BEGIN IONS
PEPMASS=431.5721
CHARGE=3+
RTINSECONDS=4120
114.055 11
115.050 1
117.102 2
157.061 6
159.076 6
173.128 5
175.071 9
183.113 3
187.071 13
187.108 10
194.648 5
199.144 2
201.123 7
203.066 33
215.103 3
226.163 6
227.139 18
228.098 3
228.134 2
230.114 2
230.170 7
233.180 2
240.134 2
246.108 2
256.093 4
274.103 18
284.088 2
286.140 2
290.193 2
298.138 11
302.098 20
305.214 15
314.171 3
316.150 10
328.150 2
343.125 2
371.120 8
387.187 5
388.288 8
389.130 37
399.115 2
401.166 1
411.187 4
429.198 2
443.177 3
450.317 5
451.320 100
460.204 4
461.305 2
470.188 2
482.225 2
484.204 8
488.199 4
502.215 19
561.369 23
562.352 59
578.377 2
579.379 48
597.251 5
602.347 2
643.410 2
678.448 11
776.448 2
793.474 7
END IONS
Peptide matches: {"(ac)-ALSDADVQK(tmtpro)": "very high, 99%"}
Modifications: acetylation on the N-terminus and a TMTpro tag on K9
Molecular formula: C49[13C]7H94N12[15N]2O20
Calculated mass: 1291.6944 Da
Share of listed intensity explained: 83%
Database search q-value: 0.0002
Taxon: Rattus norvegicus
Precursor neutral mass: 1291.694 Da
Residues the ladder does not order: none
Identified fragments: 114.055 = b1, 159.076 = int DA-CO, 173.128 = int LS-CO, 175.071 = int SD-CO, 183.113 = int LS-H2O, 187.071 = int DA, 187.108 = int DV-CO, 199.144 = a2, 201.123 = int LS, 203.066 = int SD, 215.103 = int DV, 226.163 = y1++, 227.139 = b2, 228.134 = int VQ, 256.093 = int SDA-H2O, 274.103 = int SDA, 286.140 = int ADV, 290.193 = y2++, 298.138 = int LSD-H2O, 302.098 = int DAD, 305.214 = whole tag, 314.171 = b3, 316.150 = int LSD, 387.187 = int LSDA, 389.130 = int SDAD, 401.166 = int DADV, 411.187 = b4-H2O, 429.198 = b4, 451.320 = y1, 482.225 = b5-H2O, 561.369 = y2-H2O, 562.352 = y2-NH3, 579.379 = y2, 597.251 = b6-H2O, 678.448 = y3, 776.448 = y4-NH3, 793.474 = y4

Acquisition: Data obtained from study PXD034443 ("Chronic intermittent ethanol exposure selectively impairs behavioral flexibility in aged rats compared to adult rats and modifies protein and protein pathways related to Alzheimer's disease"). Species sampled: Rattus norvegicus. Sample conditions: material: hippocampus; time: young adult (8 weeks old at start); tmt mix: ethanol gavage and water gavage rats; fraction: 8. Protein digestion was performed with trypsin. Instrument: Q Exactive HF.